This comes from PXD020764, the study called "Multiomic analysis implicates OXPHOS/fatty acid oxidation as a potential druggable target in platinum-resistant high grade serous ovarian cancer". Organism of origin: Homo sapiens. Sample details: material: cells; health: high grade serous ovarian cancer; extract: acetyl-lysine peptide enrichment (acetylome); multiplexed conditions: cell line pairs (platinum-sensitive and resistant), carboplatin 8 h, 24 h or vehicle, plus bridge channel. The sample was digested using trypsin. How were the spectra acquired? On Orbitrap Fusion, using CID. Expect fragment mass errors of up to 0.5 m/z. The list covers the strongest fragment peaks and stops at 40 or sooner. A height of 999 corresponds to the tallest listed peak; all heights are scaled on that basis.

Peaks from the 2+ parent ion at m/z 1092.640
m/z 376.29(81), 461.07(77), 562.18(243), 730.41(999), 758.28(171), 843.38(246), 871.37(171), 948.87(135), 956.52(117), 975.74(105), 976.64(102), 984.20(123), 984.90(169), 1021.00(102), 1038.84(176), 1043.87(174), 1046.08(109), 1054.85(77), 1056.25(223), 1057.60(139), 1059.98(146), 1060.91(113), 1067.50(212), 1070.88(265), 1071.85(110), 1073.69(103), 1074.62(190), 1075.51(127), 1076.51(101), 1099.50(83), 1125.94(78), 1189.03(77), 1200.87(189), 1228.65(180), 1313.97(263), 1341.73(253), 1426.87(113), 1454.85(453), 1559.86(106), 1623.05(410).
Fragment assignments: 730.41 (y4), 1454.85 (b11), 1623.05 (y12), 1313.97 (y9), 1341.73 (b10), 843.38 (y5 or a6), 562.18 (b3), 1200.87 (y8), 1228.65 (b9), 758.28 (b5), 871.37 (b6), 956.52 (y6), 1426.87 (y10), 1099.50 (b8), 376.29 (y1), 461.07 (b2)
Possible peptides:
- (tmt)-C(cam)ATPVIIDEILPSK(ac)K(tmt) (confident)
Mods: a TMT 6/10/11-plex tag on the N-terminus, carbamidomethylation on C1, acetylation on K14 and a TMT 6/10/11-plex tag on K15
Intensity explained: 55%
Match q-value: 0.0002
Protein's organism: Homo sapiens
Precursor neutral mass: 2183.265 Da
Residues whose order the peaks leave open: C1-A2, P4-V5, P12-K14